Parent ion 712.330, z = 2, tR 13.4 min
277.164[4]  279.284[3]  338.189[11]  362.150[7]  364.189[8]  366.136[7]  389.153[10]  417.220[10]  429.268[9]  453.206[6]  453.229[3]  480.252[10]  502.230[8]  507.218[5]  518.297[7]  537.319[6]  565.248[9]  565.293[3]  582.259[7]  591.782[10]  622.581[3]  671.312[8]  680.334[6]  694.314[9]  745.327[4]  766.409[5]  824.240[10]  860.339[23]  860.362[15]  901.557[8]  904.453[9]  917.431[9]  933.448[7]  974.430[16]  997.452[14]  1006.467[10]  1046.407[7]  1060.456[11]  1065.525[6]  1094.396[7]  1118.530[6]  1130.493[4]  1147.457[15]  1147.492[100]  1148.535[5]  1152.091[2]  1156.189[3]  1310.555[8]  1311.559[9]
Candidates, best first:
1. LYSSLDYEDYR, probability 0.99
Mods: none
Share of listed intensity explained: 40%
Neutral mass: 1422.645 Da
Order not fixed by the main ion series: S4-L5, Y10-R11
Matched peaks:
338.189 → y2
364.189 → b3
453.206 → y3
565.248 → y9-H2O^2+
582.259 → y4
745.327 → y5
860.339 → y6
1060.456 → y8
1147.492 → y9
1310.555 → y10
1311.559 → y10 13C

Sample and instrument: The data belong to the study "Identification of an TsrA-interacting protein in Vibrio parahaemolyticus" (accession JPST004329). The sample: organism: Vibrio parahaemolyticus; strain: RIMD2210633. The enzyme used for digestion was trypsin.